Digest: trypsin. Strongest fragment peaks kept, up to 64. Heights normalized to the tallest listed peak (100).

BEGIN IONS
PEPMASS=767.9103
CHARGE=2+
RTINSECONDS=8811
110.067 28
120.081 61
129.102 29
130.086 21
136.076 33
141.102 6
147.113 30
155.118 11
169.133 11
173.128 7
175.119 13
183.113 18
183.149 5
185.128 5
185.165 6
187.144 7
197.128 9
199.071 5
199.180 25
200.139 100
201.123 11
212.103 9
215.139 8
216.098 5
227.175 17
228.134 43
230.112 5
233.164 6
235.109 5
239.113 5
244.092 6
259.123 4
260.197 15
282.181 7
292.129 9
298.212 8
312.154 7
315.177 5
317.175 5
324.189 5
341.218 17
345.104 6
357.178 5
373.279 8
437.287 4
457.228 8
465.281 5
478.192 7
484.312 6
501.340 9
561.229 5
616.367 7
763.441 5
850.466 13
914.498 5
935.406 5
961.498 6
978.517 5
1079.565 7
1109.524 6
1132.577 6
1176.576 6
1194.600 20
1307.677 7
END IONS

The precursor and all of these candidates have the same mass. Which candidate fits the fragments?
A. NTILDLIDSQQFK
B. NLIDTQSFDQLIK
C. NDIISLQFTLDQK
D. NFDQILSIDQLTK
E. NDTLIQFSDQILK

Option: B; peptide: NLIDTQSFDQLIK.

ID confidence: very high
Ion assignments: 147.113 y1+, 260.197 y2+, 373.279 y3+, 501.340 y4+, 616.367 y5+, 763.441 y6+, 850.466 y7+, 978.517 y8+, 1079.565 y9+, 1194.600 y10+, 1307.677 y11+, 228.134 b2+, 341.218 b3+, 129.102 y1-H2O+, 130.086 y1-NH3+, 484.312 y4-NH3+, 961.498 y8-NH3+, 324.189 b3-NH3+, 200.139 a2+, 199.180 int. LI-CO, 212.103 int. TQ-H2O, 216.098 int. QS, 227.175 int. LI, 230.112 int. TQ, 235.109 int. SF, 244.092 int. DQ, 357.178 int. DQL, 478.192 int. QSFD, 120.081 immonium F